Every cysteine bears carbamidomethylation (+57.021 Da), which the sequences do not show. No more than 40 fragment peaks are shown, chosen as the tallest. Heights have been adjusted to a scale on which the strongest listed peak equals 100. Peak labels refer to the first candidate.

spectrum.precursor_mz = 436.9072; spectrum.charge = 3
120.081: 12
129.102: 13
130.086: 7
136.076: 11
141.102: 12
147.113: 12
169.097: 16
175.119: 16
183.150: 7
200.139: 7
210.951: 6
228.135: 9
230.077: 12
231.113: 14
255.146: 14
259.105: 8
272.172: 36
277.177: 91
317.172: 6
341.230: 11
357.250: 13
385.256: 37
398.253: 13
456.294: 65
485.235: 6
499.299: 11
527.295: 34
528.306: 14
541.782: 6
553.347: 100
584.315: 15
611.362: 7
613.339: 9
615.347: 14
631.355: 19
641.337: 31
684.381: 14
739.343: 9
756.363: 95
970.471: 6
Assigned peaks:
* 175.12 = y1
* 272.17 = y2
* 385.26 = y3
* 456.29 = y4
* 553.35 = y5
* 277.18 = y5^2+
* 341.23 = b3
* 398.25 = b4
* 527.30 = b5
* 584.32 = b6
* 641.34 = b7
* 756.36 = b8
* 255.15 = y2-NH3
* 739.34 = b8-NH3
* 499.30 = a5
* 613.34 = a7
* 141.10 = internal-PA-CO
* 169.10 = internal-PA
* 230.08 = internal-GGD
Peptide call: RLAGEGGDPALPR
Confidence: 99%
Calculated mass: 1307.6946 Da
Bonds covered: 10 of 12
Protein's organism: Homo sapiens
Neutral mass: 1307.700 Da
Stretches of unproven order: R1-A3

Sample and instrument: The sample under study is from Homo sapiens. Cleaved with trypsin. Peptide fragmentation: HCD.